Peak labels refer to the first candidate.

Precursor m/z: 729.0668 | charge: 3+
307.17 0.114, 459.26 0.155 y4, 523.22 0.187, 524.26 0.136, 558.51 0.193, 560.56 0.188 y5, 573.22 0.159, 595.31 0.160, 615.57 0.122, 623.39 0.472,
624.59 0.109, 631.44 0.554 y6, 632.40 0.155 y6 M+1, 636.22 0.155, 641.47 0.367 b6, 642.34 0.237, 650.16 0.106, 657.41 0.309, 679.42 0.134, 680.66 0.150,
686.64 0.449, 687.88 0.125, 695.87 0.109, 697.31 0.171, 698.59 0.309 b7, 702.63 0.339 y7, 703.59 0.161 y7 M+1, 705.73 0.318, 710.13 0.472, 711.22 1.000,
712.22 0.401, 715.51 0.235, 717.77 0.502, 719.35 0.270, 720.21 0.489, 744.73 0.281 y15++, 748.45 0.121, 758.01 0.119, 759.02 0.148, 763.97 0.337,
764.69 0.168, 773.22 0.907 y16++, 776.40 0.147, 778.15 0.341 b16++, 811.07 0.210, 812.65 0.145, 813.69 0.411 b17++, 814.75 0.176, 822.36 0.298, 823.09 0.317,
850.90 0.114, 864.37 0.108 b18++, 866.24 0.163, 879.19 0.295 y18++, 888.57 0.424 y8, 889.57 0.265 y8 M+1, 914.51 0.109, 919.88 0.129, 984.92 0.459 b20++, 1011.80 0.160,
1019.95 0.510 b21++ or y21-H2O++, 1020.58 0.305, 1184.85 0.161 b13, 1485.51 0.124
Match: EEGLLVGISSGAALWAATQLAK - confident
Molecular formula: C98H161N25O31
Mass error: -0.2 ppm
Cleavages seen: 10 of 21

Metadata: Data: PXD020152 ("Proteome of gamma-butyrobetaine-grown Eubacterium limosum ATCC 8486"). The sample derives from Eubacterium limosum. Recorded for this sample: strain: ATCC 8486; genome: CP019962.1; material: cells; treatment: gamma-butyrobetaine as growth substrate; dose: 50 mM; medium: defined anaerobic low salt medium. Digested with trypsin. Mass spectrometer: Orbitrap Fusion. Expect fragment mass errors of up to 0.5 m/z.